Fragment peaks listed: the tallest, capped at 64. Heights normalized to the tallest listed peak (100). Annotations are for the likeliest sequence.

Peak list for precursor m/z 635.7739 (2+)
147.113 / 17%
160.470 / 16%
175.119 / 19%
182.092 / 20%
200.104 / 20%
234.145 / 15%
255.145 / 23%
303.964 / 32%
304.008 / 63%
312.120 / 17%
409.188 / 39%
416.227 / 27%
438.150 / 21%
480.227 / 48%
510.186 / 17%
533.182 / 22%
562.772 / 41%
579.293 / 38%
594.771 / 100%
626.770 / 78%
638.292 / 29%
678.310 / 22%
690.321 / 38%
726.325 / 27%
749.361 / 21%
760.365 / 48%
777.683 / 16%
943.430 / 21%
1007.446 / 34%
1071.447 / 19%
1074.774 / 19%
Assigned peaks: y1 +R = 175.119; y3 +SM(+15.99) = 409.188; y4 +A = 480.227; y5 +V = 579.293; y6 +M(+15.99) = 726.325; y9 +EES = 1071.447; b2 +QA = 200.104; y4-CH4SO = 416.227; y7-CH4SO = 749.361; y9-CH4SO = 1007.446; b2-H2O = 182.092; b3-NH3 = 312.120; parent-H2O^2 = 626.770
Leading candidate: QAEESM(+15.99)VASM(+15.99)R
P(correct): 99%
Close rivals: none found
PTMs: oxidation on M6 and oxidation on M10 | Molecular formula: C48H83N15O21S2 | Calculated monoisotopic mass: 1269.5329 Da | Precursor error: +0.2 ppm | Intensity explained: 42% | Bonds covered: 6 of 10 | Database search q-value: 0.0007 | From protein: ADP-ribosylation factor GTPase-activating protein 2 (ARFGAP2, A1L520) | Protein positions: 264-274 | Protein's organism: Bos taurus | Neutral mass: 1269.533 Da

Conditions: The sample derives from Bos taurus. The sample: material: testes parenchyma. Proteolytic enzyme: trypsin. Instrument: Q Exactive (fragmentation by HCD).